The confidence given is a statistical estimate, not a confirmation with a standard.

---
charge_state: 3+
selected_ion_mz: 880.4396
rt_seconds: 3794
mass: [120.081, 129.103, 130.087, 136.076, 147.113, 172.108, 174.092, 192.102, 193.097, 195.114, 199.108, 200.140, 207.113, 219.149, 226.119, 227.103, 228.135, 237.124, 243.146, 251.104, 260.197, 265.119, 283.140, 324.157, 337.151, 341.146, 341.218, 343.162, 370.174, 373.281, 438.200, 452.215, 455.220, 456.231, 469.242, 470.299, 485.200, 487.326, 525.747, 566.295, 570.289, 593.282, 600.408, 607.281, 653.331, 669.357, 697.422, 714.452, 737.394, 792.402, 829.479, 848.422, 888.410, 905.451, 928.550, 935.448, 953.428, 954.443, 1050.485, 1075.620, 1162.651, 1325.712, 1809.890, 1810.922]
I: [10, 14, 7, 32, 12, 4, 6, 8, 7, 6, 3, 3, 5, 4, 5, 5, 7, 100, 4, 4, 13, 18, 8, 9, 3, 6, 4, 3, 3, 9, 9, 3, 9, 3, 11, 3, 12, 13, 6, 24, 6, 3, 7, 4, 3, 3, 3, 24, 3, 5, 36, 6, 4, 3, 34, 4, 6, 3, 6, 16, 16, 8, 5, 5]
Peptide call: TYPPENKPGQSN(deam)YSFVDNLNLLK
Reliability: 0.60
Other possibilities: TYPPENKPGQ(deam)SNYSFVDNLNLLK, probability 0.40
Localization is not certain.
Protein: Secretogranin-3 (SCG3, Q8WXD2)
Organism: Homo sapiens
Neutral mass: 2638.297 Da
Peak labels (first sequence):
ion	m/z
y1	147.113
y2	260.197
y3	373.281
y4	487.326
y5	600.408
y6	714.452
y7	829.479
y8	928.550
y9	1075.620
y10	1162.651
y11	1325.712
y16	1809.890
y16++	905.451
y21+++	792.402
b2	265.119
y1-H2O	129.103
y1-NH3	130.087
y4-NH3	470.299
y6-NH3	697.422
y15-NH3++	848.422
a2	237.124
PP internal	195.114
PE-CO internal	199.108
NL-CO internal	200.140
PE internal	227.103
NL internal	228.135
NK internal	243.146
YS internal	251.104
PGQ internal	283.140
PPE internal	324.157
PEN internal	341.146
LNL internal	341.218
DNL internal	343.162
PGQS internal	370.174
PPEN internal	438.200
PENK internal	469.242
PGQSN(deam) internal	485.200
PPENK internal	566.295
imm F	120.081
imm Y	136.076

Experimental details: The sample was prepared from Homo sapiens. Proteolysis was carried out with trypsin. Fragmentation was done with HCD.